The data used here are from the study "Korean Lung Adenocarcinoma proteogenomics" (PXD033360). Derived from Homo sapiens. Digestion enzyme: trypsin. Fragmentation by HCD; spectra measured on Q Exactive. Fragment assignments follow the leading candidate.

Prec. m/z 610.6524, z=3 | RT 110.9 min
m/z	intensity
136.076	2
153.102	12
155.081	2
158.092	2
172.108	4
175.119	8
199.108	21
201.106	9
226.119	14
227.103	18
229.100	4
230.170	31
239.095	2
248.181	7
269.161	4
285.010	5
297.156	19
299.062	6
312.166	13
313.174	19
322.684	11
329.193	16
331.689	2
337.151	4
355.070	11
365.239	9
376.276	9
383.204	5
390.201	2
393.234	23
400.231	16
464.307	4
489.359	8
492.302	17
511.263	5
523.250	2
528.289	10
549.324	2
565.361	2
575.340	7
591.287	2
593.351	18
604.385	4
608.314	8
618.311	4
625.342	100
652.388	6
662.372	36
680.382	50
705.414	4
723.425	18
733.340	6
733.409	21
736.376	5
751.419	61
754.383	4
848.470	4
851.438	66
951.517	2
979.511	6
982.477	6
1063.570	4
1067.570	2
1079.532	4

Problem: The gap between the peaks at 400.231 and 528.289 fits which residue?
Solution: Measured gap 128.058 versus residue mass 128.059: a match to glutamine (Q).

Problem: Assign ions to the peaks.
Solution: 175.119: y1 +R, 329.193: y3 +PG, 400.231: y4 +A, 528.289: y5 +Q, 625.342: y6 +P, 313.174: y6^2, 754.383: y7 +E, 851.438: y8 +P, 982.477: y9 +M, 1079.532: y10 +P, 393.234: b1 +[TMT6plex]-Y, 492.302: b2 +V, 593.351: b3 +T, 680.382: b4 +S, 751.419: b5 +A, 848.470: b6 +P, 979.511: b7 +M, 158.092: y1-NH3, 312.166: y3-NH3, 383.204: y4-NH3, 511.263: y5-NH3, 608.314: y6-NH3, 736.376: y7-H2O, 575.340: b3-H2O, 662.372: b4-H2O, 733.409: b5-H2O, 365.239: a1, 464.307: a2, 565.361: a3, 652.388: a4, 723.425: a5, 951.517: a7, 155.081: int. PG, 199.108: int. PE-CO, 201.106: int. PM-CO, 226.119: int. PQ, 227.103: int. PE, 229.100: int. PM, 297.156: int. PQA, 523.250: int. PEPQA, 136.076: imm(Y), 230.170: whole tag

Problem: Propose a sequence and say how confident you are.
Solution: [TMT6plex]-YVTSAPMPEPQAPGR
Conf.: secure

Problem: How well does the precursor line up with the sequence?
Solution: A theoretical m/z of 610.6521 puts the error at +0.5 ppm.

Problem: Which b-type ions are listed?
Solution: b1, b2, b3, b4, b5, b6 and b7.

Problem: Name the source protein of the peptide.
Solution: Immunoglobulin heavy constant mu (IGHM, P01871), residues 377 to 391 (shared; other genes: 1).

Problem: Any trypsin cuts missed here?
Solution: No missed sites.